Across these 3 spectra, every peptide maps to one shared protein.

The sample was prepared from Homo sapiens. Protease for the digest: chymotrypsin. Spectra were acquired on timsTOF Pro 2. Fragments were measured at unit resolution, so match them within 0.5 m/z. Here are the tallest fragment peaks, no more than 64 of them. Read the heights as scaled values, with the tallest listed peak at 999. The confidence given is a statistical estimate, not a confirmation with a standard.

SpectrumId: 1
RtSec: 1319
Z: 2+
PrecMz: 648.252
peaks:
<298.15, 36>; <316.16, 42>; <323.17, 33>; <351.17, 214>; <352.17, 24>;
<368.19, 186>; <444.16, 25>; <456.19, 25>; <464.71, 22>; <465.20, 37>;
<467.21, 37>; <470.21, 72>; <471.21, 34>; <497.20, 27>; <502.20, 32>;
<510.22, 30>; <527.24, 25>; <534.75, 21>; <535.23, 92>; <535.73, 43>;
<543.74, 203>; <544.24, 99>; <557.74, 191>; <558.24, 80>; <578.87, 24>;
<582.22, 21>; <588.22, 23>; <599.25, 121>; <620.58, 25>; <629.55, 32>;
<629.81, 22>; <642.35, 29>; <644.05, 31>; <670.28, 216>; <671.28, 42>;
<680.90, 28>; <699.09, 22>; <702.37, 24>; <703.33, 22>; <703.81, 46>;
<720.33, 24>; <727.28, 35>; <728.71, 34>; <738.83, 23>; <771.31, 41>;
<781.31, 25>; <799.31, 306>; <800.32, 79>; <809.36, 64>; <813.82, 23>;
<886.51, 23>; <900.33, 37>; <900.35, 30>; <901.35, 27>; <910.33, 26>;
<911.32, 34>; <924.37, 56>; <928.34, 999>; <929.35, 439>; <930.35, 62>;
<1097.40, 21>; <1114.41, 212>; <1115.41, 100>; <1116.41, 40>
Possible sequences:
#1 SNMHEAEEWY	very strong
Explained peaks:
928.34	b8
929.35	b8 isotope
799.31	b7
670.28	b6
351.17	y2-NH3
1114.41	b9
557.74	b9++
368.19	y2
599.25	b5
1115.41	b9 isotope
800.32	b7 isotope
470.21	b4
671.28	b6 isotope
316.16	b3-NH3
771.31	a7
900.33	a8
911.32	b8-NH3
497.20	y3
910.33	b8-H2O
781.31	b7-H2O
352.17	y2-NH3 isotope
582.22	b5-NH3
1097.40	b9-NH3

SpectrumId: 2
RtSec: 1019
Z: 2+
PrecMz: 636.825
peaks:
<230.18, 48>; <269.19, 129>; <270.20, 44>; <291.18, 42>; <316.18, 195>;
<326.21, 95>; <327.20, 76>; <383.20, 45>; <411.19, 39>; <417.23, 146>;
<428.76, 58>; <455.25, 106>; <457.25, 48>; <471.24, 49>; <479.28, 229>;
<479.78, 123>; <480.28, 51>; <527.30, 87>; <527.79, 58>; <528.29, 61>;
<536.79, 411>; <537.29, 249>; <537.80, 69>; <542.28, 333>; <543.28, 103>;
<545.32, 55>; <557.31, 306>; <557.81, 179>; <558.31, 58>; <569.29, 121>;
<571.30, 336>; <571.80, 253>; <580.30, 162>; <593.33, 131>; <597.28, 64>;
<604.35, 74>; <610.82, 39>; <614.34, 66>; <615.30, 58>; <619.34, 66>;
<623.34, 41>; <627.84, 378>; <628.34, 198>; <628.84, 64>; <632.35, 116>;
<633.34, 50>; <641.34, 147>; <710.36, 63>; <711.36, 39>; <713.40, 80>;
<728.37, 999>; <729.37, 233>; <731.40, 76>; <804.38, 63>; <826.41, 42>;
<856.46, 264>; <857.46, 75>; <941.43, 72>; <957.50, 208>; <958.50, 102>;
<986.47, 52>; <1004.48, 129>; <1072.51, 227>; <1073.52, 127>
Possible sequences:
#1 SLDTKSVSEGHL	very strong
Explained peaks:
728.37	y7
536.79	y10++
627.84	precursor-H2O++
571.30	b11++
542.28	y5
856.46	y8
729.37	y7 isotope
479.28	y9++
1072.51	y10
957.50	y9
316.18	b3
641.34	y6
417.23	b4
593.33	y11++
269.19	y2
1004.48	b10
1073.52	y10 isotope
632.35	b6
455.25	y4
543.28	y5 isotope
958.50	y9 isotope
326.21	y3
527.30	b5-H2O
713.40	b7-H2O
731.40	b7
857.46	y8 isotope
604.35	a6
614.34	b6-H2O
710.36	y7-H2O
428.76	y8++
545.32	b5
986.47	b10-H2O
633.34	b6 isotope
623.34	y6-H2O

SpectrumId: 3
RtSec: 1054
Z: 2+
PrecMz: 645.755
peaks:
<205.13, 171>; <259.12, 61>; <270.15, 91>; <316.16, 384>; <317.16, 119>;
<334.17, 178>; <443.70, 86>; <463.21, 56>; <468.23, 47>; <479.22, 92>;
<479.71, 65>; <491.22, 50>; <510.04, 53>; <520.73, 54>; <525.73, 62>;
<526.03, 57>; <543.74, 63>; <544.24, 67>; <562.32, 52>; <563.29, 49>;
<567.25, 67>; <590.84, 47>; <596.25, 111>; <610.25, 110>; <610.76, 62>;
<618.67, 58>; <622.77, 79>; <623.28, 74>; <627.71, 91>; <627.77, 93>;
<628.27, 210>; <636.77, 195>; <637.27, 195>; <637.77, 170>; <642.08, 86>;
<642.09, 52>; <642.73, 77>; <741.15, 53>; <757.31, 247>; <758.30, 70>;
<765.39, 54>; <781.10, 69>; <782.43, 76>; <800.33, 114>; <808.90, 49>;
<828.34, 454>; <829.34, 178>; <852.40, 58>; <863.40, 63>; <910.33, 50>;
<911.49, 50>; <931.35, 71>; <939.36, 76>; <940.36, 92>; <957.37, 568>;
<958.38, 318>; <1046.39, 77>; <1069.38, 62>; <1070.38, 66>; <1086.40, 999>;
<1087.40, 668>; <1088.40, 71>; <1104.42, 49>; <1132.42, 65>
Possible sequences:
#1 ASSNMHEAEEW	very strong
Explained peaks:
1086.40	b10
1087.40	b10 isotope
957.37	b9
828.34	b8
316.16	y2-H2O
958.38	b9 isotope
757.31	b7
628.27	b6
636.77	precursor-H2O++
829.34	b8 isotope
334.17	y2
205.13	y1
800.33	y6
610.25	b6-H2O or y10++
479.22	b9++
940.36	b9-NH3
939.36	b9-H2O
931.35	y7
758.30	b7 isotope
1132.42	y9
1069.38	b10-NH3
463.21	y3
491.22	b5

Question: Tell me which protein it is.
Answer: Glial fibrillary acidic protein (GFAP, P14136).

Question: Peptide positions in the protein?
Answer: ASSNMHEAEEW (246-256), SNMHEAEEWY (248-257), SLDTKSVSEGHL (393-404).

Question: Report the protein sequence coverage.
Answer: The protein has 432 residues and they cover 24 of them (6%).